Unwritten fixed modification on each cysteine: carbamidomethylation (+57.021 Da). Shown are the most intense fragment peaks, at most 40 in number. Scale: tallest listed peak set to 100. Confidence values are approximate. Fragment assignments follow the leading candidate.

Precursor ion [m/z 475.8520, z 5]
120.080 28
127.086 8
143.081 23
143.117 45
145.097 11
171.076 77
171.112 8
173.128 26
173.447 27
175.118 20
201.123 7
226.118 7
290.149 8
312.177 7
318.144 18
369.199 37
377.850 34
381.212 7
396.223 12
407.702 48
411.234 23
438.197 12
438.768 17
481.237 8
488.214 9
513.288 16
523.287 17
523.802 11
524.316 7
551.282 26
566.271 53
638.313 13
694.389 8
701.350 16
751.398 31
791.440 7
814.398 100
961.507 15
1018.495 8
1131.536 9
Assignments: y(1) +R 175.118, y(2) +H 312.177, y(3) +G 369.199, y(6) +GM[Oxidation]K 701.350, y(7) +P[Oxidation] 814.398, y(7)^2 407.702, y(8)^2 +F 481.237, y(9) +G 1018.495, y(10) +P[Oxidation] 1131.536, y(10)^2 566.271, y(10)^3 377.850, b(2) +GL 171.112, b(6) 551.282, a(2) 143.117, a(6) 523.287, P[Oxidation]G-28 internal 143.081, P[Oxidation]G internal 171.076, GPA internal 226.118, P[Oxidation]GF internal 318.144, LP[Oxidation]GP internal 381.212, P[Oxidation]GPP[Oxidation]G internal 438.197, P[Oxidation]GFP[Oxidation]G internal 488.214, imm(F) 120.080
Rank 1: GLP[Oxidation]GPP[Oxidation]GIKGPAGIP[Oxidation]GFP[Oxidation]GM[Oxidation]KGHR (prob. 20%); alternatively GLP[Oxidation]GP[Oxidation]PGIKGPAGIP[Oxidation]GFP[Oxidation]GM[Oxidation]KGHR (prob. 15%); alternatively anything else (prob. 65%)
Too few site-determining ions to place the modification firmly.
Neutral mass: 2374.224 Da

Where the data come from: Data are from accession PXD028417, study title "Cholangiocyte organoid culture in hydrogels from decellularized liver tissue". Sample from Homo sapiens. Experimental condition: run type: medium control; material: liver extracellular matrix hydrogel without cells; medium: human liver extracellular matrix hydrogel. The enzyme used for digestion was trypsin. Note that the data were acquired on Orbitrap Fusion with HCD fragmentation.